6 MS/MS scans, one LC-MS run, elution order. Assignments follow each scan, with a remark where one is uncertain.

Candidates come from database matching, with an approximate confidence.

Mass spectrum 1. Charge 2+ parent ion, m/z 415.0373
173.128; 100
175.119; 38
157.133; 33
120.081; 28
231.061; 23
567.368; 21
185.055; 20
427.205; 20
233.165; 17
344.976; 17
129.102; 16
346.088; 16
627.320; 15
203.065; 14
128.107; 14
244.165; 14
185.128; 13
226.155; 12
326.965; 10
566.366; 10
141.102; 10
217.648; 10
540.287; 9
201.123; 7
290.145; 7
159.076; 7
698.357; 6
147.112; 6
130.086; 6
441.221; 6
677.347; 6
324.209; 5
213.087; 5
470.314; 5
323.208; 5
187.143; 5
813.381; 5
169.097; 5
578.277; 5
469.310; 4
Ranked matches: unidentified

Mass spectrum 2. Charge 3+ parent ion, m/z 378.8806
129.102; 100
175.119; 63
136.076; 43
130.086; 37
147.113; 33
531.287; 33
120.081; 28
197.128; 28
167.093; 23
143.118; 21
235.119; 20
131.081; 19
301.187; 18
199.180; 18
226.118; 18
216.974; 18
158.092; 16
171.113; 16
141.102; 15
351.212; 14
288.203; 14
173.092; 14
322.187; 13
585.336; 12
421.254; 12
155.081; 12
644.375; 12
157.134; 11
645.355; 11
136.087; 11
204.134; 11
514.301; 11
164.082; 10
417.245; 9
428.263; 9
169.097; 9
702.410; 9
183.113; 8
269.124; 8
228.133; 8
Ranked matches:
* SAKPQTTVFR (50%)
Peak labels:
175.119 y1
322.187 y2
421.254 y3
158.092 y1-NH3
131.081 a2
120.081 imm(F)

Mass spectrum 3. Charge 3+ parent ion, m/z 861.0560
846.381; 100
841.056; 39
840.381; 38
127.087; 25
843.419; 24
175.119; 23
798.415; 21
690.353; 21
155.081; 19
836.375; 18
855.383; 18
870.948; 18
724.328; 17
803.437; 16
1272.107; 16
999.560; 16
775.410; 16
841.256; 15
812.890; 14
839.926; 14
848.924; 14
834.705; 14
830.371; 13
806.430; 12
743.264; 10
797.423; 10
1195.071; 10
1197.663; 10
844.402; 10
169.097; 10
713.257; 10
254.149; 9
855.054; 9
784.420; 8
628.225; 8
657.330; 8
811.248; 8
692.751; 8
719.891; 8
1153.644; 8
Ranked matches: no peptide assigned

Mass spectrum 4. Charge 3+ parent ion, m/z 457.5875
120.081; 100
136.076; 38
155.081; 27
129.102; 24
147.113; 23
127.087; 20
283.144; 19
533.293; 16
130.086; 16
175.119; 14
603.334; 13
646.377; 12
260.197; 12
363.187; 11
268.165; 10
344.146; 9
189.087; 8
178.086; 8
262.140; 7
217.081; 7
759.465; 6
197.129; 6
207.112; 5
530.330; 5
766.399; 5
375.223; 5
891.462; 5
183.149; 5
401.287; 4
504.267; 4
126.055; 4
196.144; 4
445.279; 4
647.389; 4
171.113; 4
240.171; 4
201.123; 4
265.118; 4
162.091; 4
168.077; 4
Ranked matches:
* KTLHSC[+58.0055]LELLR (80%)
Peak labels:
175.119 y1
401.287 y3
530.330 y4
891.462 y7

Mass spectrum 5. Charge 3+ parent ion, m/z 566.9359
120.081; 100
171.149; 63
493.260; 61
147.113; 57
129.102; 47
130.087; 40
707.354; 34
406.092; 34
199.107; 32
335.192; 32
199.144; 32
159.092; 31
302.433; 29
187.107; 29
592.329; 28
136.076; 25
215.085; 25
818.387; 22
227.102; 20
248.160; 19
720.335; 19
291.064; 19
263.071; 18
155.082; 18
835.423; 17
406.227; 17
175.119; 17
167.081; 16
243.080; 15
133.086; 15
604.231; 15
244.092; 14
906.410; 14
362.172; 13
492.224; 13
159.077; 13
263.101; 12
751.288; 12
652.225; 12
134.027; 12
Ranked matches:
* VVC[+58.0055]EDFLQDVSASTK (90%)
Protein match: Poly [ADP-ribose] polymerase (Parp1, Q921K2) | Protein positions: 454-468
Peak labels:
147.113 y1
248.160 y2
335.192 y3
406.227 y4
493.260 y5
592.329 y6
707.354 y7
835.423 y8
199.144 b2
604.231 b5
751.288 b6
129.102 y1-H2O
130.087 y1-NH3
159.092 y3-H2O^2
818.387 y8-NH3
171.149 a2
159.077 internal SA
187.107 internal VS
244.092 internal QD
263.071 internal C[+58.0055]E-CO
263.101 internal DF
291.064 internal C[+58.0055]E
406.092 internal C[+58.0055]ED
120.081 imm(F)

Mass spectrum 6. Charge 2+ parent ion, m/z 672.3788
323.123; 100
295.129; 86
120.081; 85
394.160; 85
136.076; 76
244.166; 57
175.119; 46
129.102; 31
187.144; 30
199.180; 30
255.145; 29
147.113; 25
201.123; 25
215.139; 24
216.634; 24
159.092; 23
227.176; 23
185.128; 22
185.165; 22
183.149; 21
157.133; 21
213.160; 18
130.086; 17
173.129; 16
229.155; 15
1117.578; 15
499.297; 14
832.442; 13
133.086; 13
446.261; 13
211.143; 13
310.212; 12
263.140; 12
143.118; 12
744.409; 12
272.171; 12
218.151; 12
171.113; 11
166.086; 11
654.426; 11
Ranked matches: unassigned

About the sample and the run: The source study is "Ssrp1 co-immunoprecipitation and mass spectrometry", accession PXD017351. Material from Mus musculus was analysed. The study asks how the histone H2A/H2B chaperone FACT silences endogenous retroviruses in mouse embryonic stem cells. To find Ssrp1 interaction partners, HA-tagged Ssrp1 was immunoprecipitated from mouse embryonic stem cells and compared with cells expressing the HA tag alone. Experimental condition: strain: E14 embryonic stem cells; material: cells; treatment: bait: 3HA-Ssrp1; extract: anti-HA immunoprecipitation. Digestion of the proteins employed trypsin. Data were collected with HCD fragmentation on Q Exactive.